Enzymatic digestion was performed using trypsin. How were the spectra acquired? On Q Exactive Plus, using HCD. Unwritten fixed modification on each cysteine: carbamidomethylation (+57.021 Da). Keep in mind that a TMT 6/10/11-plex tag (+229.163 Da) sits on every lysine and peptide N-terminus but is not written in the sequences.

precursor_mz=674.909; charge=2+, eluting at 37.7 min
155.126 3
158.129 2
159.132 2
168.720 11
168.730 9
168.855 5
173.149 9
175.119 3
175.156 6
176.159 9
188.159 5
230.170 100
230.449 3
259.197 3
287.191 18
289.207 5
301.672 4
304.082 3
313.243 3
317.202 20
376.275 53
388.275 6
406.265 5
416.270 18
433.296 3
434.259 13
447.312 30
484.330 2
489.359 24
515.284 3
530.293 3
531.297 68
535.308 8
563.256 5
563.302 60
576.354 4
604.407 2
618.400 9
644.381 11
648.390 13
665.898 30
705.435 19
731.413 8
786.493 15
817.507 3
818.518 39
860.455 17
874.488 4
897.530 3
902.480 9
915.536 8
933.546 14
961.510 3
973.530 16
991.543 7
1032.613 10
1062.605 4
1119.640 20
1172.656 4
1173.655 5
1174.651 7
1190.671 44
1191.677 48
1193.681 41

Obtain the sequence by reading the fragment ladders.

Precursor m/z 674.909 at 2+ works out to 1347.803 Da neutral mass.

y ladder, starting at 19.018 for water plus a proton, read from the C-terminus:
y1 376.275: +357.257 = K(+229.16)
y2 489.359: +113.084 = L/I
y3 618.400: +129.041 = E
y4 705.435: +87.035 = S
y5 818.518: +113.083 = L/I
y6 933.546: +115.028 = D
y7 1032.613: +99.067 = V
Taking the last y ion from MH+ leaves 316.20 = S with the terminal +229.16

From the N-terminus, the b series, with one proton (1.007) as its origin:
b1 317.202: +316.195 = S with the terminal +229.16
b2 416.270: +99.068 = V
b3 531.297: +115.027 = D
b4 644.381: +113.084 = L/I
b5 731.413: +87.032 = S
b6 860.455: +129.042 = E
The whole peptide (MH+ - H2O) lies 470.35 above the last b ion, matching perhaps K(+229.16) + L/I (order unknown)

The peptide SVDLSELK is the match, with a theoretical mass of 1347.802 Da. The ladders do not distinguish L from I.

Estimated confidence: very strong
Peaks accounted for: 230.170 intact tag, 289.207 a1, 317.202 b1, 376.275 y1, 388.275 a2, 416.270 b2, 489.359 y2, 531.297 b3, 618.400 y3, 644.381 b4, 665.898 precursor-H2O 2+, 705.435 y4, 731.413 b5, 818.518 y5, 860.455 b6, 915.536 y6-H2O, 933.546 y6, 1032.613 y7